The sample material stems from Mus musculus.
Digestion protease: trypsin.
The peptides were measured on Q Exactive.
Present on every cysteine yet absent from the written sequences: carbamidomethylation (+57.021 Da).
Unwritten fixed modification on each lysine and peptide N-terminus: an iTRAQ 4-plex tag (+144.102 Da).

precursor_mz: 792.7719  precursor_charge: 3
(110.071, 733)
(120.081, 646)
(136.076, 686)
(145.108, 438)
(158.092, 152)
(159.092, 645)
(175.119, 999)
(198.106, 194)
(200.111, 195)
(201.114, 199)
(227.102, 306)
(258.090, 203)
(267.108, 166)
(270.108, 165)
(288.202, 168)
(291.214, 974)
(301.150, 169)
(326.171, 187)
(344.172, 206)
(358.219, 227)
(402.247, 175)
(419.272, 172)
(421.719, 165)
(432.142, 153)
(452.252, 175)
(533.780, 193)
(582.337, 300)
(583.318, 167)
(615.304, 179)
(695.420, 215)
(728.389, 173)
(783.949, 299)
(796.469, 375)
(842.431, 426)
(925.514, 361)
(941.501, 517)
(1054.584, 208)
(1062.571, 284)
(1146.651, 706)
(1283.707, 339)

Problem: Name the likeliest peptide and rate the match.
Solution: VNPCIGGVILFHETLYQK
How sure: near certain, 99%

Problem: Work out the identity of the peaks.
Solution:
ion	m/z
immonium H	110.071
immonium F	120.081
immonium Y	136.076
whole tag	145.108
int PC	258.090
int HE	267.108
y(1)	291.214
b(2)	358.219
y(2)-NH3	402.247
y(2)	419.272
y(3)	582.337
b(4)	615.304
y(4)	695.420
b(5)	728.389
y(5)	796.469
b(7)	842.431
y(6)	925.514
b(8)	941.501
b(9)	1054.584
y(7)	1062.571

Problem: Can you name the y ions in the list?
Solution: y1, y2, y3, y4, y5, y6 and y7.

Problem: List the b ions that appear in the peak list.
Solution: b2, b4, b5, b7, b8 and b9.

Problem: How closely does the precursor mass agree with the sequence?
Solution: The calculated m/z is 792.7711, so the error is +1.0 ppm.

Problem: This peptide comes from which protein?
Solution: Fructose-bisphosphate aldolase A (Aldoa, P05064), residues 70 to 87 (other genes whose proteins hold it: 1).